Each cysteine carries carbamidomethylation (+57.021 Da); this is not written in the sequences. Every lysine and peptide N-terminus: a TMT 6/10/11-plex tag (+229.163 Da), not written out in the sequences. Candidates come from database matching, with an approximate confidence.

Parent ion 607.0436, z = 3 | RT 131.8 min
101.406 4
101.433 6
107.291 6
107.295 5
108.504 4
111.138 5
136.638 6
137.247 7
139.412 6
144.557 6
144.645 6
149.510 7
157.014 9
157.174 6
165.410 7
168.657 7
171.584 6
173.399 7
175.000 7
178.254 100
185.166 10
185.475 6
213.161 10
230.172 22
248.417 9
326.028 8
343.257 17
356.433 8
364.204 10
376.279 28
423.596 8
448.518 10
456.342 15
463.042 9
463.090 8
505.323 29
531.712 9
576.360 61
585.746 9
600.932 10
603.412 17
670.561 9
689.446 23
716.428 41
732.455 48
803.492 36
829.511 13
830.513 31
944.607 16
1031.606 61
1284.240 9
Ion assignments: y1 (376.28) | y2 (505.32) | y3 (576.36) | y4 (689.45) | b1 (343.26) | b2 (456.34) | b3 (603.41) | b4 (732.46) | b5 (803.49) | b7 (1031.61) | int(VL-CO) (185.17) | int(VL) (213.16) | cleaved tag (230.17)
Potential peptides: {"LLFEALDVLAEK": 0.99}
Mods: only the fixed ones
Bonds covered: 10 of 11
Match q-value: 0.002
Organism: Desulfitobacterium hafniense
Measured neutral mass: 1818.109 Da
Residues whose order the peaks leave open: L6-D7

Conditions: The sample comes from Desulfitobacterium hafniense DCB-2. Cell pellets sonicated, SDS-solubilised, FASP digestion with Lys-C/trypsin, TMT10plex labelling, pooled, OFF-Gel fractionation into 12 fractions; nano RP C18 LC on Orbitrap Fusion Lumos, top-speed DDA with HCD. Experimental condition: strain: DCB-2; material: cells; extract: OFF-Gel peptide fraction; fraction: 01. The proteins had been digested by trypsin. MS/MS on Orbitrap Fusion Lumos, fragmentation by HCD.